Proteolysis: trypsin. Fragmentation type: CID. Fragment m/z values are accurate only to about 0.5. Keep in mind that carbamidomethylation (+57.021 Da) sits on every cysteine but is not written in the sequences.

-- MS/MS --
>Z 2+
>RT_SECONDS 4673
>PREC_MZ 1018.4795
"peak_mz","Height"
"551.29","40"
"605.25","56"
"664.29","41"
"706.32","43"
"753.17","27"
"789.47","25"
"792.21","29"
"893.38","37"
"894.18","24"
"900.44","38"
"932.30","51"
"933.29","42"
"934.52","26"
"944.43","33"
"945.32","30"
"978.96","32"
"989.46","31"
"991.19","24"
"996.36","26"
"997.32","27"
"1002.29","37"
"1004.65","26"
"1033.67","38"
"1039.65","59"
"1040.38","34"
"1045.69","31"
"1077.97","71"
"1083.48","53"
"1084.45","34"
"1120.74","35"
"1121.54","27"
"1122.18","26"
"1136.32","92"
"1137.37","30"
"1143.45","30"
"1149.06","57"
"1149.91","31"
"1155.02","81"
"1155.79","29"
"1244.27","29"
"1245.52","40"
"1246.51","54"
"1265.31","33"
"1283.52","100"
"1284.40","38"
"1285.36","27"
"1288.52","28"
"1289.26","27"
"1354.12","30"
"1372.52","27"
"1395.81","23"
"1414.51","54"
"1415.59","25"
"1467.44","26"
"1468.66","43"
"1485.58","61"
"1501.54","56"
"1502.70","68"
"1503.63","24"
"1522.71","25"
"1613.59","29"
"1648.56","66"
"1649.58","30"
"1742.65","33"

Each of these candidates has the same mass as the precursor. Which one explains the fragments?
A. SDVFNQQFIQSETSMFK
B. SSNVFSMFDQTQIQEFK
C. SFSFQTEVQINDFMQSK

B, namely SSNVFSMFDQTQIQEFK. Matched b and y ions stand at 1 for A, 17 for B and 1 for C.

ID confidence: 99%
Annotated peaks:
y4	551.29
b6-NH3	605.25
y5	664.29
b7	753.17
y6	792.21
y7	893.38
y7 M+1	894.18
b8	900.44
b9-H2O	997.32
y9	1136.32
y9 M+1	1137.37
b10	1143.45
b11	1244.27
y10	1283.52
y10 M+1	1284.40
b12	1372.52
y11	1414.51
y11 M+1	1415.59
b13-H2O	1467.44
b13	1485.58
y12	1501.54
b14	1613.59
y13	1648.56
y13 M+1	1649.58
b15	1742.65